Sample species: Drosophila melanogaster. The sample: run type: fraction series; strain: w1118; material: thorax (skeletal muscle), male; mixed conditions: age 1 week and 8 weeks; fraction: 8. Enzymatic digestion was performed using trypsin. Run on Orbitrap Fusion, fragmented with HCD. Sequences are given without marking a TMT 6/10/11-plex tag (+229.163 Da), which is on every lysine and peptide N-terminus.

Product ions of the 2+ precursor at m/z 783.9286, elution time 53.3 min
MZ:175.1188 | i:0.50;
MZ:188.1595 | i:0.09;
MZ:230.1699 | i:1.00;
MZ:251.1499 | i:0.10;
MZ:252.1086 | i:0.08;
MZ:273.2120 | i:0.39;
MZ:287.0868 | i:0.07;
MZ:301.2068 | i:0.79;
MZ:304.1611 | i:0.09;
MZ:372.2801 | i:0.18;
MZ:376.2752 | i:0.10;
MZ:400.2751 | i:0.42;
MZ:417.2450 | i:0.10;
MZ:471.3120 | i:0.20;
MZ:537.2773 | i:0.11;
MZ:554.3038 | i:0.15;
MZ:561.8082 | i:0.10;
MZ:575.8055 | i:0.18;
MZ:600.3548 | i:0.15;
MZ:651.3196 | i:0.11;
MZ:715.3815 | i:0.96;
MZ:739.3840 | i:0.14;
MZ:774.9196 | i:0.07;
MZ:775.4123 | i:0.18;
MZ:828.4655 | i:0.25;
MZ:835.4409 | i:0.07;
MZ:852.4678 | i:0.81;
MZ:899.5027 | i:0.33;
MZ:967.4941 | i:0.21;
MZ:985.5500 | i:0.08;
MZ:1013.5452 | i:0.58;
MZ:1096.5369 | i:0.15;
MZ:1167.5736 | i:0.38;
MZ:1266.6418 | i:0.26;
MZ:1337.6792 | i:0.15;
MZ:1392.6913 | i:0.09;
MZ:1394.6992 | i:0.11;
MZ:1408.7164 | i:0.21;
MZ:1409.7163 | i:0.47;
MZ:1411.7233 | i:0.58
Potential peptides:
1. AVAEDIANHLER (0.99)
Modifications: only the fixed ones | Formula: C64[13C]4H112N19[15N]O22 | Monoisotopic mass: 1565.8365 Da | Precursor error: +3.9 ppm | Backbone bonds with an ion: 11 of 11 | Measured neutral mass: 1565.843 Da
Assigned peaks:
230.1699,cleaved tag
715.3815,b5
852.4678,y7
301.2068,b1
1013.5452,b8
175.1188,y1
400.2751,b2
273.2120,a1
1167.5736,y10
899.5027,b7
1266.6418,y11
828.4655,b6
967.4941,y8
471.3120,b3
575.8055,b9^2+
775.4123,precursor-NH3^2+
372.2801,a2
1096.5369,y9
554.3038,y4
600.3548,b4
739.3840,y6
651.3196,y5-NH3
537.2773,y4-NH3
251.1499,internal-HL
417.2450,y3
304.1611,y2
252.1086,internal-NH
985.5500,a8
835.4409,y7-NH3
774.9196,precursor-H2O^2+